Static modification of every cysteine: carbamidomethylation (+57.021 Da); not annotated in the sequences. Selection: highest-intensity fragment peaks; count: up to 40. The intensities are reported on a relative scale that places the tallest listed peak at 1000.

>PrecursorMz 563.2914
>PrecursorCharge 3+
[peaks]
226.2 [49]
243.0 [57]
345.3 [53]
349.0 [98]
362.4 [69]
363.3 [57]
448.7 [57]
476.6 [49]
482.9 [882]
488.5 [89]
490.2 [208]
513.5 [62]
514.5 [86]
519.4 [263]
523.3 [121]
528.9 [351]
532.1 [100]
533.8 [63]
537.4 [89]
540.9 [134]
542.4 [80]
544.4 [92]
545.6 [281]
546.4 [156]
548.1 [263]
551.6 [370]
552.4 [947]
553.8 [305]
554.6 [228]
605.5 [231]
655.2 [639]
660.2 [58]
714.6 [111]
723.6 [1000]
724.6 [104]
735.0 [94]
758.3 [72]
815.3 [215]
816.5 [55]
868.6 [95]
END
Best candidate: NQHVNVQGDHASIIR (high)
Elemental formula: C70H114N26O23
Calculated monoisotopic mass: 1686.8550 Da
Intensity explained: 40%
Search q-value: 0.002
From protein: beta-glucosidase (M408DRAFT_18815, A0A0C3BQT7)
Residues: 352-366
Observed mass: 1686.852 Da
Stretches of unproven order: N1-Q2, N5-Q7, G8-D9, H10-R15
What each peak is: {"226.2": "b2-17", "243.0": "b2", "349.0": "y6^2", "482.9": "y13^3", "488.5": "y4 or b9-17^2", "542.4": "y5-17", "605.5": "y11^2", "655.2": "y12^2", "714.6": "y13-18^2", "723.6": "y13^2", "868.6": "y8"}

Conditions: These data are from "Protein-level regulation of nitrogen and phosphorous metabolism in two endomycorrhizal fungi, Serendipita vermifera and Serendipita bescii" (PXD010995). Sampled organism(s): Serendipita vermifera MAFF 305830. The study characterises how two endomycorrhizal Serendipitaceae fungi, Serendipita vermifera and Serendipita bescii, respond at the protein level to nitrogen or phosphorus starvation in vitro. Each fungus was grown in control, nitrogen-starved and phosphorus-starved conditions in biological triplicate, and the culture supernatant proteome was profiled, mostly with duplicate injections. Sample details: method: 2D LC-MS/MS, LTQ Orbitrap. Protease: trypsin. Fragment masses are of low resolution, good to about 0.5 m/z.